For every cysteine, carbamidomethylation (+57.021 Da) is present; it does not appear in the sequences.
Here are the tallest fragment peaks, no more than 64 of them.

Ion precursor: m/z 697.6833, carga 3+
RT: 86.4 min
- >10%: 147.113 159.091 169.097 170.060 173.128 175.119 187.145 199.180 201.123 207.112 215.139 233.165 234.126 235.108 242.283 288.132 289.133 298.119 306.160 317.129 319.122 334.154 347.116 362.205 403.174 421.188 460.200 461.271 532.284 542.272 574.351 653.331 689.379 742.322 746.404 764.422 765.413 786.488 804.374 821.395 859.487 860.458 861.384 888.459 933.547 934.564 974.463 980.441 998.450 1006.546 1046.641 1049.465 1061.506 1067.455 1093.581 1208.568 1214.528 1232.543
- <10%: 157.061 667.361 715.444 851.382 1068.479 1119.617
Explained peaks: 147.113 (y1) | 159.091 (Imm-W) | 288.132 (a2) | 298.119 (b2-18) | 362.205 (y4) | 461.271 (y5) | 574.351 (y6) | 689.379 (y7) | 746.404 (y8) | 851.382 (b6-18) | 859.487 (y9) | 888.459 (y16^2) | 980.441 (b7-18) | 998.450 (b7) | 1006.546 (y10) | 1067.455 (b8-18) | 1093.581 (y11) | 1214.528 (b9-18) | 1232.543 (b9)
Leading candidate: EWPRNWESFIGDIVGASK
Probability: 0.99
Mods: none
Share of listed intensity explained: 32%
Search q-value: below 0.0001
From protein: Exportin-1 (100113768, A0A7M7HDB8)
Residues the ladder does not order: E1-W2, P3-E7, G15-S17

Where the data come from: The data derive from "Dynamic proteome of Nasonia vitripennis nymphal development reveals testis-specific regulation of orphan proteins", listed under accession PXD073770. Organism: Nasonia vitripennis. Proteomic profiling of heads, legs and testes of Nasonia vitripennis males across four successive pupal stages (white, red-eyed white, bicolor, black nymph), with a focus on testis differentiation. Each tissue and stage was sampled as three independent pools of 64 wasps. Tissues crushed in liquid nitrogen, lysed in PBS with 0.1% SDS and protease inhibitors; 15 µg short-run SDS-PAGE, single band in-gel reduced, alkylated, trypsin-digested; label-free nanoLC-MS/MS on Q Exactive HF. The protein sample was treated with trypsin for digestion. Note that the instrument was Q Exactive HF.